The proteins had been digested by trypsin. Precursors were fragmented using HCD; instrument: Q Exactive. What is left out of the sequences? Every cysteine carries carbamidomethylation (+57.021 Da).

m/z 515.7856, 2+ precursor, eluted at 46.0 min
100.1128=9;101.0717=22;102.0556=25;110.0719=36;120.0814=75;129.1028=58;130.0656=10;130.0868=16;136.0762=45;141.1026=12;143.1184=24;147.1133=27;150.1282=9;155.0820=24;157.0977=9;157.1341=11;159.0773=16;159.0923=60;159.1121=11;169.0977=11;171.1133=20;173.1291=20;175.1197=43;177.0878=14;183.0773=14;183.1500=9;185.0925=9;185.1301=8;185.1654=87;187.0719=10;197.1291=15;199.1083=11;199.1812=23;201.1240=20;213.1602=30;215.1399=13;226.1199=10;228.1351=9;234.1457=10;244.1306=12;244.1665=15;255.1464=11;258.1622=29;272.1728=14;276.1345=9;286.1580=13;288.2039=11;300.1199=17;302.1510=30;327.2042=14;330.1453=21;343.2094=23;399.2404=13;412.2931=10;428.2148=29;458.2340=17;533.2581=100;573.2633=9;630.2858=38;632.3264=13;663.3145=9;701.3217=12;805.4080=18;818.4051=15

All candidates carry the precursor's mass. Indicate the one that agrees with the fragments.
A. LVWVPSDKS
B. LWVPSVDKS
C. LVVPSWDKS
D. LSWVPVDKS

The answer is A, LVWVPSDKS.

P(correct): 95%
Peaks accounted for:
234.1457	y2
533.2581	y5
632.3264	y6
818.4051	y7
213.1602	b2
399.2404	b3
185.1654	a2
300.1199	internal-PSD
428.2148	internal-PSDK
159.0923	imm. W